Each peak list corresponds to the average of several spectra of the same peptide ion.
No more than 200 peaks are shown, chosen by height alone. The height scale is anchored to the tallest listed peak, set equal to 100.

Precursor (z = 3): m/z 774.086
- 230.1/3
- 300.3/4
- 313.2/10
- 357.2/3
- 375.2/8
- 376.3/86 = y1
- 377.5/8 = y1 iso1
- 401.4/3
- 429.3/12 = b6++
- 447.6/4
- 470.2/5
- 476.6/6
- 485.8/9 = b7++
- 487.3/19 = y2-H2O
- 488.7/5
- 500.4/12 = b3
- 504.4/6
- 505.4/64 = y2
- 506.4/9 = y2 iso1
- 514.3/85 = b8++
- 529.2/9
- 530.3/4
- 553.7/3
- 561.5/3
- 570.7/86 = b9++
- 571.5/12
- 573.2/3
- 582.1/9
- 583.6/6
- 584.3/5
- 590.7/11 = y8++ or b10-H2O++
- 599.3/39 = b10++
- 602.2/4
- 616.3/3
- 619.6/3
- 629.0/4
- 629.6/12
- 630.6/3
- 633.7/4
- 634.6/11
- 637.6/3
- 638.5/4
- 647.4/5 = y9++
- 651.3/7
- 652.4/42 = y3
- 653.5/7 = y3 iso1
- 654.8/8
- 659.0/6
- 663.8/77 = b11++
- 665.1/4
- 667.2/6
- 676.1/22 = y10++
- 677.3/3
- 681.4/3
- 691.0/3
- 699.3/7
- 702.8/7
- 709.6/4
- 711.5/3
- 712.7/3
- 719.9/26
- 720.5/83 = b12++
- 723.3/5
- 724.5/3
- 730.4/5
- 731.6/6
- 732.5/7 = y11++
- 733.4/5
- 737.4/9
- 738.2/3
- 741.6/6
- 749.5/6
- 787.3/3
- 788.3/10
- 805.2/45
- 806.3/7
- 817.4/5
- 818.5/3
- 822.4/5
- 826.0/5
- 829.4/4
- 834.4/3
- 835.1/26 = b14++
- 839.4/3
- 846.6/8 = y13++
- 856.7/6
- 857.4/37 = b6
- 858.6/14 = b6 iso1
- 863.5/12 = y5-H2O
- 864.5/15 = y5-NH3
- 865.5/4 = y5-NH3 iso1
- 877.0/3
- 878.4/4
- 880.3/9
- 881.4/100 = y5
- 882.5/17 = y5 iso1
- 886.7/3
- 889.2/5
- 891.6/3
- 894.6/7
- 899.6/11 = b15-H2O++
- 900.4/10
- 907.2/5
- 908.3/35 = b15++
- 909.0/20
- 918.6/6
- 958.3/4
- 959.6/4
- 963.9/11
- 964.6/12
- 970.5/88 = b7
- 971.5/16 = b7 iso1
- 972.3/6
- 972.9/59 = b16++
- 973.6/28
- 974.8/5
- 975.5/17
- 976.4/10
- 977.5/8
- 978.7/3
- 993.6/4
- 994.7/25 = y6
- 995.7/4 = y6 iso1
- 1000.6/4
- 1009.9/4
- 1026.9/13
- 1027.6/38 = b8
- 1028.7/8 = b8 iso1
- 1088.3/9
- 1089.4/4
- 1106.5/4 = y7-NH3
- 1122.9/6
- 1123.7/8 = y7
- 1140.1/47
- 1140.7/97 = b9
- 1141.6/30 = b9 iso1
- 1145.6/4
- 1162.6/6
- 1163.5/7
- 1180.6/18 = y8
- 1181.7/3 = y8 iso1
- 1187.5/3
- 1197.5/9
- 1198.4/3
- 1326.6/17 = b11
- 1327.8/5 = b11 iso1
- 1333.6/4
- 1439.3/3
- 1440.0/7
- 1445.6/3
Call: [+229.1629]-NGVEEVLGLGELNDFEK[+229.1629], 99%
Elemental formula: C97[13C]8H168N22[15N]2O34
Share of listed intensity explained: 65%
Cleavages seen: 12 of 16
Stretches of unproven order: N1-V3, E5-V6, N13-D14

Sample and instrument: Organism(s): Zea mays. Tandem mass spectra were obtained by CID. Fragments were measured at unit resolution, so match them within 0.5 m/z.